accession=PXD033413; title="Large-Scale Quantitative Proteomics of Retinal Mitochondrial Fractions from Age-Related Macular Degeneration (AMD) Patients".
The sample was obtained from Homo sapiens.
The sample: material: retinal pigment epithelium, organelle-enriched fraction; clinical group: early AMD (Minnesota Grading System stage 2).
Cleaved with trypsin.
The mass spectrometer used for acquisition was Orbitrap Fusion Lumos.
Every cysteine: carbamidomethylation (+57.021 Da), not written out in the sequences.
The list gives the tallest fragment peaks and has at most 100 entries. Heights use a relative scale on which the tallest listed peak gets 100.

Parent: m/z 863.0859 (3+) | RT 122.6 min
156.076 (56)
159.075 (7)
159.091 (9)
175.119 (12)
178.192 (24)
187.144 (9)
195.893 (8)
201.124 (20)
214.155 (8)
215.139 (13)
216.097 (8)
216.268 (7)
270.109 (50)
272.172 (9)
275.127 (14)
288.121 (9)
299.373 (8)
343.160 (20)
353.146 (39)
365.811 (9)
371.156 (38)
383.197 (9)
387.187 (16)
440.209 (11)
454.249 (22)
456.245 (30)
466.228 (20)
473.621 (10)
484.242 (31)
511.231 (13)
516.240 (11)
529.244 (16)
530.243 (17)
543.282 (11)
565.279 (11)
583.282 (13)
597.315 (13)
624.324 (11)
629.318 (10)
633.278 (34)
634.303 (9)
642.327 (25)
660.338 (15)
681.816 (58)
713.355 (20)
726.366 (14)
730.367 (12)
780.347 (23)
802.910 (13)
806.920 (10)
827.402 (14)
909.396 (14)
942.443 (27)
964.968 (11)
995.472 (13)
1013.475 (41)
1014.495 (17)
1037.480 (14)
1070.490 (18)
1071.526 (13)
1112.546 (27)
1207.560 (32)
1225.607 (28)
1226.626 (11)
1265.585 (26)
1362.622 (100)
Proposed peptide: PGDTILETGEVIPPMKEFPDQHH (prob. 0.99)
PTMs: none
Formula: C115H175N29O37S
Matched intensity: 59%
Bonds covered: 15 of 22
Protein: NADH dehydrogenase [ubiquinone] 1 beta subcomplex subunit 6 (NDUFB6, O95139)
Taxon: Homo sapiens
Measured neutral mass: 2586.236 Da
Peptide ends: one end was not made by the enzyme
Order not fixed by the main ion series: P1-D3, G9-E10, P14-M15, P19-H22
Assigned peaks: {"y1 +H": 156.08, "y5": 633.28, "y6 +F": 780.35, "y7 +E": 909.40, "y8 +K": 1037.48, "y10 +PM": 1265.59, "y11 +P": 1362.62, "y11^2": 681.82, "b3 +PGD": 270.11, "b4 +T": 371.16, "b5 +I": 484.24, "b6 +L": 597.32, "b7 +E": 726.37, "b8 +T": 827.40, "b10 +GE": 1013.48, "b11 +V": 1112.55, "y2-18": 275.13, "b4-18": 353.15, "b5-18": 466.23, "b10-18": 995.47, "a4": 343.16, "a5": 456.25, "int. TG": 159.08, "int. TI-28": 187.14, "int. TI": 215.14, "int. ETG": 288.12, "int. GDTI": 387.19, "int. PPMK": 454.25}